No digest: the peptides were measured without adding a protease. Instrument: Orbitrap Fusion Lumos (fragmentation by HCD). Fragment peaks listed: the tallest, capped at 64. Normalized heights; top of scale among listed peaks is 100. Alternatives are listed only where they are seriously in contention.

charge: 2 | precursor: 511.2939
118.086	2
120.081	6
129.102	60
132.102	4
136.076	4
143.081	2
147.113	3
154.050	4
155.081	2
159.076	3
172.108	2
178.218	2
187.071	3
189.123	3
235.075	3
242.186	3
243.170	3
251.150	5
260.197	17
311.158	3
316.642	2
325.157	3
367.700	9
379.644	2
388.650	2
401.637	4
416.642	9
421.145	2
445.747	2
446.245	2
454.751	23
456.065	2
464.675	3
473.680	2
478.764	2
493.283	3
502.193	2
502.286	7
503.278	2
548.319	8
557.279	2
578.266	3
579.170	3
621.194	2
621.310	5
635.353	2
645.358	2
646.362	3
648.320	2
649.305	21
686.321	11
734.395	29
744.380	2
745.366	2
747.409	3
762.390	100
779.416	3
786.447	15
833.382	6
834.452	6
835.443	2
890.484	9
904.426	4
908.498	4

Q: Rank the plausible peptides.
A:
1. GSYRNALKI (confidence 99%)

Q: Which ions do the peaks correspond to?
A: 762.390 [b7] | 734.395 [a7] | 649.305 [b6] | 260.197 [y2] | 890.484 [b8] | 502.286 [precursor-18(2+)] | 621.310 [a6] | 132.102 [y1] | 136.076 [imm. Y] | 243.170 [y2-17] | 325.157 [b6(2+)] | 242.186 [y2-18] | 578.266 [b5] | 744.380 [b7-18] | 745.366 [b7-17] | 316.642 [b6-17(2+)] | 446.245 [b8(2+)+i] | 445.747 [b8(2+)]

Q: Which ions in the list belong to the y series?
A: y1 and y2.

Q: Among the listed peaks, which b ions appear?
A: b5, b6, b7 and b8.

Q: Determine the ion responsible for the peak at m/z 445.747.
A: What appears at m/z 445.747 is b8(2+), namely the first 8 residues (GSYRNALK), charge 2+.

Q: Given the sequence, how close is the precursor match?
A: The error is +1.6 ppm, given a calculated m/z of 511.2931.